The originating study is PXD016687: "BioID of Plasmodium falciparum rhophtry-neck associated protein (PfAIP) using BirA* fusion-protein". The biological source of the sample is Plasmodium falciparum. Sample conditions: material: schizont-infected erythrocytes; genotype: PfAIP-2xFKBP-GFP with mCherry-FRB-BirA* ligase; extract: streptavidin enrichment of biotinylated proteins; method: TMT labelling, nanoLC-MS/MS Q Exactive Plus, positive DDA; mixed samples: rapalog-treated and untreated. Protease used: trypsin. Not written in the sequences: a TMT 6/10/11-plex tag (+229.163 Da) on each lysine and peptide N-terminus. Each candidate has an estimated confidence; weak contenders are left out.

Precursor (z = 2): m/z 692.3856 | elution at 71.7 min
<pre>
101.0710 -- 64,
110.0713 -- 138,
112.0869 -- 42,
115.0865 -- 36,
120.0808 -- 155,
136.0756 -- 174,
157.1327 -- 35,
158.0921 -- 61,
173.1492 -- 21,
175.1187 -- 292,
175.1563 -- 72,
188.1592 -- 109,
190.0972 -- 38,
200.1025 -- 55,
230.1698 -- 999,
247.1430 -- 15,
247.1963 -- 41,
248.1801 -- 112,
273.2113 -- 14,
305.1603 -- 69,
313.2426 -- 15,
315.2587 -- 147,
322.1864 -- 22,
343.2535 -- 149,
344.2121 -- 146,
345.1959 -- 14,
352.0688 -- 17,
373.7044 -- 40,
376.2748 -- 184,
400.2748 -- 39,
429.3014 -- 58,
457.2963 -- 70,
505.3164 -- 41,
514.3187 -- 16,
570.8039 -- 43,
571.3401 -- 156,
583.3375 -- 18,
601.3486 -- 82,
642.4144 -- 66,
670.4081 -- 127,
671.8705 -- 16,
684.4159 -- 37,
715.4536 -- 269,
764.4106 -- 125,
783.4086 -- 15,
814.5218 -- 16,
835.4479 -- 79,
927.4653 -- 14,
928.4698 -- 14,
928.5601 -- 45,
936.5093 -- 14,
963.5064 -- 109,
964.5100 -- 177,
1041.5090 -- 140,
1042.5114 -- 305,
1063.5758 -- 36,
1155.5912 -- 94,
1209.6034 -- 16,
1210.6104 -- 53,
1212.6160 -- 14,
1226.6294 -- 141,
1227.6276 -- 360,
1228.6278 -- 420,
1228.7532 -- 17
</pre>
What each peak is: y1 +R = 175.1187, y2 +F = 322.1864, y6 = 783.4086, y8 +GS = 927.4653, y10 +GG = 1041.5090, b1 +I = 343.2535, b2 +G = 400.2748, b3 +G = 457.2963, b4 +G = 514.3187, b5 +S = 601.3486, b6 +Y = 764.4106, b7 +A = 835.4479, b8 +Q = 963.5064, y1-17 = 158.0921, y2-17 = 305.1603, b5-18 = 583.3375, a1 = 315.2587, a3 = 429.3014, immonium Q = 101.0710, immonium R-17 = 112.0869, immonium F = 120.0808, immonium Y = 136.0756, whole tag = 230.1698, y8+i = 928.4698
Suggested sequence: IGGGSYAQVFR, almost certain, 99%
Mods: only the fixed ones
Intensity explained: 45%
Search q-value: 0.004
Observed mass: 1382.757 Da
Order not fixed by the main ion series: none